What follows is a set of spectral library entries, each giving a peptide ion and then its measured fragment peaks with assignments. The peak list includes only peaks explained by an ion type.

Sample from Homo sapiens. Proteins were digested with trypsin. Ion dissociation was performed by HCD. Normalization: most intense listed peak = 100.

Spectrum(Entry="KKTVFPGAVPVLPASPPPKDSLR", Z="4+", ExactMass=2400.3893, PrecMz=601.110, msms={120.082: (20, "imm. F"), 129.103: (17, "b2^2"), 141.103: (5, "int. PA-CO"), 155.082: (8, "int. PG"), 169.098: (11, "int. PA"), 169.135: (47, "int. VP-CO"), 173.130: (7, "int. TV-CO"), 175.120: (3, "y1"), 185.166: (11, "int. VL-CO"), 197.130: (73, "int. VP"), 201.125: (8, "int. TV"), 213.161: (3, "int. VL"), 226.120: (12, "int. PGA"), 228.136: (3, "int. GAV"), 238.122: (2, "int. PAS-H2O"), 256.130: (12, "int. PAS"), 257.198: (2, "b2"), 282.183: (2, "int. LPA"), 310.215: (38, "int. PVL"), 325.189: (8, "int. PGAV"), 341.220: (3, "b3-NH3"), 375.237: (11, "y3"), 388.885: (8, "y11^3"), 406.246: (6, "b8-H2O^2"), 406.739: (8, "y7^2"), 415.254: (26, "b8^2"), 426.581: (2, "y12^3"), 455.264: (42, "y8^2"), 464.788: (15, "b9^2"), 490.268: (3, "y4"), 491.956: (36, "y14^3"), 498.781: (16, "y9^2"), 513.309: (5, "b10^2"), 534.303: (3, "y10^2"), 534.801: (3, "y10^2+i"), 562.851: (3, "b11^2"), 565.340: (12, "int. PVLPAS"), 573.825: (9, "y11-H2O^2"), 582.826: (100, "y11^2"), 604.383: (10, "b5"), 639.368: (45, "y12^2"), 683.423: (2, "b6-H2O"), 688.899: (5, "y13^2"), 715.416: (10, "y6"), 737.430: (51, "y14^2"), 812.466: (21, "y7"), 829.499: (43, "b8"), 909.520: (42, "y8"), 928.568: (48, "b9"), 996.557: (12, "y9"), 1067.592: (9, "y10"), 1164.646: (51, "y11")})
Probability: 99%

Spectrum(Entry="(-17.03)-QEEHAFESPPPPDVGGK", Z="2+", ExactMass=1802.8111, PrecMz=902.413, msms={102.055: (5, "imm. E"), 110.071: (48, "imm. H"), 120.081: (7, "imm. F"), 129.102: (35, "y1-H2O"), 130.086: (11, "y1-NH3"), 147.113: (24, "y1"), 187.108: (5, "y2-NH3"), 189.086: (6, "int. ES-CO"), 204.134: (17, "y2"), 217.081: (6, "int. ES"), 261.155: (37, "y3"), 360.223: (34, "y4"), 407.189: (8, "int. PPPD"), 409.209: (5, "int. PPDV"), 479.186: (33, "a4"), 504.243: (22, "int. PPPPD"), 507.182: (100, "b4"), 550.223: (21, "a5"), 572.305: (14, "y6"), 578.220: (71, "b5"), 603.315: (8, "int. PPPPDV"), 651.344: (6, "y7-H2O"), 669.355: (61, "y7"), 725.283: (29, "b6"), 766.409: (42, "y8"), 854.322: (32, "b7"), 863.456: (76, "y9"), 923.350: (38, "b8-H2O"), 941.362: (37, "b8"), 1226.603: (8, "y12")})
Probability: 99%